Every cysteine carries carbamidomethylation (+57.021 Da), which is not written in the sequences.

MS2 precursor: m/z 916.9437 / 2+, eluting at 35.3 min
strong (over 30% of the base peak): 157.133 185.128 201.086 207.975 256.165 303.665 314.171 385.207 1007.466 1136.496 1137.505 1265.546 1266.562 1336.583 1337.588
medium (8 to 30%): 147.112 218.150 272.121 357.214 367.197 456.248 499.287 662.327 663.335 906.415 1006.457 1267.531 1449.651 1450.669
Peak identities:
y1 +K	147.11
y2 +A	218.15
y6	662.33
y9 +TDQ	1006.46
b2 +AI	185.13
b3 +A	256.17
b4 +E	385.21
b4-H2O	367.20
a2	157.13
a4	357.21
IAE internal	314.17
Match: AIAELAEETDQSEEVAK
ID confidence: 90%
Calculated mass: 1831.8687 Da
Precursor error: +2.3 ppm
Backbone bonds with an ion: 7 of 16
Precursor neutral mass: 1831.873 Da
Residues the ladder does not order: A1-I2, L5-E8, T9-Q11, S12-V15

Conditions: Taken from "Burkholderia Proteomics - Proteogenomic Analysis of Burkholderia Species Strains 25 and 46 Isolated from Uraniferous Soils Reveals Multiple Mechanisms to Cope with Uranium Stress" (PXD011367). Sample from Burkholderia sp. H5.7(2011). The sample: strain: SRS-46; genome: SAMN08567954; material: cells; treatment: untreated (no uranium); dose: 0 µM uranium; time: 1 day; medium: 4 M medium with 0.04% yeast extract. Digestion enzyme: trypsin. Data were collected on Q Exactive.